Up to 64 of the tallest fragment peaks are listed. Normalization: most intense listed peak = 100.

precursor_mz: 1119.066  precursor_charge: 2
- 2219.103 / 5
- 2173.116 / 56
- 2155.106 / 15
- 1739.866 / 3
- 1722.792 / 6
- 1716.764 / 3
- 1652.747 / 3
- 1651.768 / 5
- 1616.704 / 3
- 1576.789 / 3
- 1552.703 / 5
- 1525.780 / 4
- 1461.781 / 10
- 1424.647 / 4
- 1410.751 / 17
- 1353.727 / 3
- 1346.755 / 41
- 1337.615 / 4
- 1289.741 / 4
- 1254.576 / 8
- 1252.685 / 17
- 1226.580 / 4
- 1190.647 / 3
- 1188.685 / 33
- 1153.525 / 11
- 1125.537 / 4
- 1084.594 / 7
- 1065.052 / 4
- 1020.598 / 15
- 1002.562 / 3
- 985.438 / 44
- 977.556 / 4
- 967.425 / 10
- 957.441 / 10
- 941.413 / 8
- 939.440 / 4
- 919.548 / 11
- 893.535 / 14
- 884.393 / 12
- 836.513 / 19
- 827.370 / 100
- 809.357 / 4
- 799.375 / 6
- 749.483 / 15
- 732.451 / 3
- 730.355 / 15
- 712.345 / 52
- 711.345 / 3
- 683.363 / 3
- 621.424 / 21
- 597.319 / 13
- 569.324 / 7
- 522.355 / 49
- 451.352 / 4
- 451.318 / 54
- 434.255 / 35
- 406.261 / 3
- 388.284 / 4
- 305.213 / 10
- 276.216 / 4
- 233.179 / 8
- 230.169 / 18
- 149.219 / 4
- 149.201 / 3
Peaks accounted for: 305.213 = cleaved tag, 406.261 = a1, 434.255 = b1, 451.318 = y1, 522.355 = y2, 569.324 = a2, 597.319 = b2, 621.424 = y3, 712.345 = b3, 732.451 = y4-NH3, 749.483 = y4, 799.375 = a4, 809.357 = b4-H2O, 827.370 = b4, 836.513 = y5, 884.393 = b5, 919.548 = y6-CH4SO, 957.441 = a6, 967.425 = b6-H2O, 985.438 = b6, 1020.598 = y7-CH4SO, 1084.594 = y7, 1125.537 = a8, 1153.525 = b8, 1188.685 = y9-CH4SO, 1226.580 = a9, 1252.685 = y9, 1254.576 = b9, 1289.741 = y10-CH4SO, 1337.615 = b10-CH4SO, 1346.755 = y11-CH4SO, 1353.727 = y10, 1410.751 = y11, 1424.647 = b11-CH4SO, 1461.781 = y12-CH4SO, 1525.780 = y12, 1552.703 = b12-CH4SO, 1616.704 = b12, 1651.768 = b13-CH4SO, 1739.866 = y14-CH4SO
Top candidate: [+304.2071]-EYDDGTPATM[+15.9949]SQVAK[+304.2071]
Confidence in the match: 0.99
Chemical formula: C83[13C]14H155N19[15N]4O34S | From protein: Cytochrome c1, heme protein, mitochondrial (Cyc1, Q9D0M3) | Residues: 254-268 | Organism: Mus musculus | Precursor neutral mass: 2236.117 Da | Specificity: one end was not made by the enzyme | Order not fixed by the main ion series: P7-A8

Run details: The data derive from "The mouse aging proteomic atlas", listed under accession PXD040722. The biological material was derived from Mus musculus. Proteolytic enzyme: trypsin. Acquired on Orbitrap Fusion Lumos.